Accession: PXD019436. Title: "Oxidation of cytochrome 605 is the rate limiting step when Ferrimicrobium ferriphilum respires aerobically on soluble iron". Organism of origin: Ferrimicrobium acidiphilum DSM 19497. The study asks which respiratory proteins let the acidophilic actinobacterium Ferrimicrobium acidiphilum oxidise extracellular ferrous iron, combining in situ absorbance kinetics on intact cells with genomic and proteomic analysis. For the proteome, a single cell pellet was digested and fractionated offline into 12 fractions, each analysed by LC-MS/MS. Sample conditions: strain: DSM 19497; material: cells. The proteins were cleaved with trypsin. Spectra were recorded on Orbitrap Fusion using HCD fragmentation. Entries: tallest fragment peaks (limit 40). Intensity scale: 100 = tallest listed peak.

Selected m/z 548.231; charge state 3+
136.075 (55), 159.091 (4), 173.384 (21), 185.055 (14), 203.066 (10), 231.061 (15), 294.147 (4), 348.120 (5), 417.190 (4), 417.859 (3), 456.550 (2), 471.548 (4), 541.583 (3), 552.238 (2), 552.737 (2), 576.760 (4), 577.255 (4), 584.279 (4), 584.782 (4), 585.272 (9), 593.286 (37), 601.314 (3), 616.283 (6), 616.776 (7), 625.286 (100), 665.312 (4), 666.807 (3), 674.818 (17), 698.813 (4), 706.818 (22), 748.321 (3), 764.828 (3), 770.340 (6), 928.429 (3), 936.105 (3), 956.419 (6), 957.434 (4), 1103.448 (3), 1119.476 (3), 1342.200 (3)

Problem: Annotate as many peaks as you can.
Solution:
y2+	294.147
y5+	665.312
y9++	576.760
y10++	625.286
y10+++	417.190
y11++	706.818
y11+++	471.548
b2+	231.061
b6+	748.321
y5-CH4SO+	601.314
y10-CH4SO++	593.286
y10-H2O++	616.283
y10-NH3++	616.776
y11-CH4SO++	674.818
a2+	203.066
immonium Y	136.075
immonium W	159.091

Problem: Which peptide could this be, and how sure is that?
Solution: DDYPTRDDANWM[Oxidation]K
Chance of being right: 99%